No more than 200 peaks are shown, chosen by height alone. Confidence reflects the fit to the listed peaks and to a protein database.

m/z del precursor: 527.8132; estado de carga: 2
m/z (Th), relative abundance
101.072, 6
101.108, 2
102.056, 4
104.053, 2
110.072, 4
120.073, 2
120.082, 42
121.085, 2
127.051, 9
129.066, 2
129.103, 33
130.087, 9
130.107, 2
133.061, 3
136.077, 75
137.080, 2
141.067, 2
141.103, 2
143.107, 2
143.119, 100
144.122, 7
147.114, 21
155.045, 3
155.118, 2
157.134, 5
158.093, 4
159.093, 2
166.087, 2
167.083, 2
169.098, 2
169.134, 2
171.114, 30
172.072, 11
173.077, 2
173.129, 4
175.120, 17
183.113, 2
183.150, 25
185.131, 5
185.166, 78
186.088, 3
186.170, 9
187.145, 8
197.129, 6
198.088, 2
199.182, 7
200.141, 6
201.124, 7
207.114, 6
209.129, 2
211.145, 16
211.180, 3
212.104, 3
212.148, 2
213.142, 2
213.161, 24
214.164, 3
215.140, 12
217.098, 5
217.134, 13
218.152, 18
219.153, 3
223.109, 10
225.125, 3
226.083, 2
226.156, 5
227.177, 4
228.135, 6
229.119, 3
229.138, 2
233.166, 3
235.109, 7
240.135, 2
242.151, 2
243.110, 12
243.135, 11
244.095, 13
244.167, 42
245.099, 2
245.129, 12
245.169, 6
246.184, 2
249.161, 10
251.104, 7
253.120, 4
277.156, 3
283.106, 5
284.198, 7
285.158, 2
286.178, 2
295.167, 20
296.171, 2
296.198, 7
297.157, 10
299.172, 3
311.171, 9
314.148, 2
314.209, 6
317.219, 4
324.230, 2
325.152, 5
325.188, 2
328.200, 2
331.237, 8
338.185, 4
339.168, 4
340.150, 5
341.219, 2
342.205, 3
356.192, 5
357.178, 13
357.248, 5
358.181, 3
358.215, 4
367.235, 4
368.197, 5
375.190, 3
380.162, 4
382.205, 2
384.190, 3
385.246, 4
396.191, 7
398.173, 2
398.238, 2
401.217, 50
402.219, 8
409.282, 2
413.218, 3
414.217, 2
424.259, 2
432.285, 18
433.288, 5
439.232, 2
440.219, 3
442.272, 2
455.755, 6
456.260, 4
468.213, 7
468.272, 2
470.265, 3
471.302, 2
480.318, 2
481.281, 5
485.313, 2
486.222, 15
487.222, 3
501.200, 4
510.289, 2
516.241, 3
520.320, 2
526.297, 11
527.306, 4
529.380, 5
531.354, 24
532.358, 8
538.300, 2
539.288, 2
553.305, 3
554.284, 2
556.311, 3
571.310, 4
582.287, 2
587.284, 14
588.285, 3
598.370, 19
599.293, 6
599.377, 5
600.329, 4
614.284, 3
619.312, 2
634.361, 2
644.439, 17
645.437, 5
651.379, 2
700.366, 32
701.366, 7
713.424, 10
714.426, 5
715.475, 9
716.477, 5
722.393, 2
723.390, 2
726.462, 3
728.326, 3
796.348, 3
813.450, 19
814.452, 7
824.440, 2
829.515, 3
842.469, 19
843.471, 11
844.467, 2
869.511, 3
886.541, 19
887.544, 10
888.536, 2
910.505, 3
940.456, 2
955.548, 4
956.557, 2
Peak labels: Imm-Q at 101.072; Imm-K at 101.108; Imm-E at 102.056; y1-H2O at 129.103; y1-NH3 at 130.087; y1-H2O+i at 130.107; y1 at 147.114; a2 at 185.166; a2+i at 186.170; b2 at 213.161; b2+i at 214.164; y2-H2O at 226.156; y2 at 244.167; y2+i at 245.169; a3 at 314.209; b3 at 342.205; y3 at 357.248; y7-NH3^2 at 413.218; y4 at 485.313; y6 at 713.424; y6+i at 714.426; y7 at 842.469; y7+i at 843.471; y7+2i at 844.467; y8 at 955.548; y8+i at 956.557
Suggested sequence: VIELDQIPK, 99%
Theoretical neutral mass: 1053.6070 Da
Error: +4.6 ppm
Intensity explained: 21%
Bond coverage: 7 of 8
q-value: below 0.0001
Neutral mass: 1053.612 Da
Order taken from the database: L4-D5

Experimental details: The biological material was derived from Candida albicans. The sample: material: isolated mitochondria; extract: FASP trypsin digest. Protease for the digest: trypsin. The instrument in this experiment was LTQ Orbitrap Elite; ions were fragmented by HCD.